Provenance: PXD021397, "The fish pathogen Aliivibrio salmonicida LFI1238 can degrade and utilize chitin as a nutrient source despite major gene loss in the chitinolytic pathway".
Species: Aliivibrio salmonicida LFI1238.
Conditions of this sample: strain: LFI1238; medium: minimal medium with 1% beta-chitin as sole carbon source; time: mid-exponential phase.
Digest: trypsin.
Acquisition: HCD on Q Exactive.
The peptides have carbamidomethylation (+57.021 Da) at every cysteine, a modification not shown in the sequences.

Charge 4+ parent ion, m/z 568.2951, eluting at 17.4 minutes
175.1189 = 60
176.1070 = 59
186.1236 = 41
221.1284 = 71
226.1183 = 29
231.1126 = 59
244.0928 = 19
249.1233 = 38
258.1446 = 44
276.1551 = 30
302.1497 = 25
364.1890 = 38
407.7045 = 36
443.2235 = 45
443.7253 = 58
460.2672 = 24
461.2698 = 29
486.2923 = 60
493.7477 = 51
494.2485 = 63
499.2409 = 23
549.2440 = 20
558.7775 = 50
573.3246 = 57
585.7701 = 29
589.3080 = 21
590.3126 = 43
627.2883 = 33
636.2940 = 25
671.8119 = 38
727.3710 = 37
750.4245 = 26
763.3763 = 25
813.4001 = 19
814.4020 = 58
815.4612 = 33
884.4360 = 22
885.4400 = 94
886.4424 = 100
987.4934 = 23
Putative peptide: GKVEHHYGFDTAINKSPIEK, 90%
Modifications: none | Precursor error: +1.0 ppm | Explained intensity: 23% | Backbone bonds with an ion: 8 of 19 | Measured neutral mass: 2269.151 Da
Explained peaks: b2 186.1236 | y2-H2O 258.1446 | y2 276.1551 | y4 486.2923 | y5 573.3246 | b10++ 585.7701 | b11-H2O++ 627.2883 | b11++ 636.2940 | b12++ 671.8119 | y7 815.4612
Probably mixed in: FTASHEWVR/2 at m/z 566.78, with y1 175.1189 | b2 249.1233 | y3 460.2672 | y4 589.3080 | y6 813.4001 | y7 884.4360